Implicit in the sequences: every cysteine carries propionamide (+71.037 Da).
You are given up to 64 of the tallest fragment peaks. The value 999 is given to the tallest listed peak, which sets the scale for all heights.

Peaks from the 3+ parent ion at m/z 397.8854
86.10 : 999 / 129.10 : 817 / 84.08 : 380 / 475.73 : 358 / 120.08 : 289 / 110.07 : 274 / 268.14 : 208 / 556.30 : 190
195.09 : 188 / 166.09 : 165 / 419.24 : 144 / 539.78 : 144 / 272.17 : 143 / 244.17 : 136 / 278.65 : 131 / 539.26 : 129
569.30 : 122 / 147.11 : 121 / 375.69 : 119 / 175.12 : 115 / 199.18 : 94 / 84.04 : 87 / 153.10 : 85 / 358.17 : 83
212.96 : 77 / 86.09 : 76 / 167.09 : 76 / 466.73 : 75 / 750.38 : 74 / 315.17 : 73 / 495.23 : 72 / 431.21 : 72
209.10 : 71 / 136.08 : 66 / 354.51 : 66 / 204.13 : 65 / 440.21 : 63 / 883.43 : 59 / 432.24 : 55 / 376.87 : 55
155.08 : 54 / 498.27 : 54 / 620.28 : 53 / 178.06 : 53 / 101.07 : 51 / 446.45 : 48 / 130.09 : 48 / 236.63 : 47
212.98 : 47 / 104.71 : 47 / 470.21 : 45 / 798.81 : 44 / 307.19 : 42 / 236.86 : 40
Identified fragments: 84.04 is immonium E-H2O | 84.08 is immonium K-NH3 | 86.10 is immonium L/I | 110.07 is immonium H | 120.08 is immonium F | 167.09 is int. GH-CO | 175.12 is y1 | 195.09 is int. GH | 272.17 is y2 | 278.65 is y4 2+ | 375.69 is y6 2+ | 419.24 is y3 | 431.21 is y7-H2O 2+ | 440.21 is y7 2+ | 466.73 is y8-H2O 2+ | 475.73 is y8 2+ | 539.78 is y9 2+ | 556.30 is y4 | 750.38 is y6
Assignment: LKAEGHHFPR
How sure: 99%
Alternatives: none close
Monoisotopic mass: 1190.6309 Da
Intensity explained: 54%
Cleavages seen: 8 of 9
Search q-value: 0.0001
Protein's organism: Bos taurus
Neutral mass: 1190.634 Da
Order not shown by the fragments: G5-H6

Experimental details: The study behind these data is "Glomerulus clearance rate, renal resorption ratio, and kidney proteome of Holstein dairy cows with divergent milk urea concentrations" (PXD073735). The sample was taken from Bos taurus. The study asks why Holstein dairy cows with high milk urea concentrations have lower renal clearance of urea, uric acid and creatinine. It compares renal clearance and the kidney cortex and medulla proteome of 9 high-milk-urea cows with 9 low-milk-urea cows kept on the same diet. Sample conditions: strain: German Holstein; material: kidney cortex and medulla; medium: total mixed ration, 15% crude protein. Peptides were produced with trypsin as the protease. Acquisition was done on Q Exactive HF.